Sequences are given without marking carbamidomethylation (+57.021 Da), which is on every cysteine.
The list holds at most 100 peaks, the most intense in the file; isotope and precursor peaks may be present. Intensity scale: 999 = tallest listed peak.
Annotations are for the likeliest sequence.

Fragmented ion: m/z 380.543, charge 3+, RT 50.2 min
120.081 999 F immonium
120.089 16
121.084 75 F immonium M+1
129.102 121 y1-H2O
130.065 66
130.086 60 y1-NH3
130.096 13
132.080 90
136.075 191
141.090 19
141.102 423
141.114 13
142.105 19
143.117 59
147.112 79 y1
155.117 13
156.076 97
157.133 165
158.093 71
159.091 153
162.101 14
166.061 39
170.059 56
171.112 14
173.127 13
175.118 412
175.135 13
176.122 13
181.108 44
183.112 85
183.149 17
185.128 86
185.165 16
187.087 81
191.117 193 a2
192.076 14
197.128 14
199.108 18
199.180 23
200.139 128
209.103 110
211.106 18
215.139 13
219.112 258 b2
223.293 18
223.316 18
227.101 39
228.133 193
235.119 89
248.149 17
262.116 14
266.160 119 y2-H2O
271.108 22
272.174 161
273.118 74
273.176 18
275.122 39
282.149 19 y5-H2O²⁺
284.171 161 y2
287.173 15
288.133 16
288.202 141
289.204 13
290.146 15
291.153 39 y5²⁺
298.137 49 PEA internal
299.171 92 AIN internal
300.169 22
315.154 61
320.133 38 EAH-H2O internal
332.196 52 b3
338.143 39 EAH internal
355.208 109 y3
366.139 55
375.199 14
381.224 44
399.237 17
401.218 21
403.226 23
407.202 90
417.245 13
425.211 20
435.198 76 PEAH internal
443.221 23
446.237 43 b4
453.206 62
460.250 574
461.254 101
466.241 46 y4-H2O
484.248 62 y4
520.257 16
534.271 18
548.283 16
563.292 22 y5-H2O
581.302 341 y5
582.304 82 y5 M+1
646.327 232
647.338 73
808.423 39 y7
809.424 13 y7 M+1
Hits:
1) FAINIPEAHK: 99%
Modified residues: none; Chemical formula: C53H82N14O14; Theoretical neutral mass: 1138.6135 Da; Bond coverage: 8 of 9; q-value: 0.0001

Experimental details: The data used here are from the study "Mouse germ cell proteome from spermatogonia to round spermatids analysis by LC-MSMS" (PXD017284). Sampled organism(s): Mus musculus. The protease used was trypsin. Acquired on Q Exactive HF with HCD.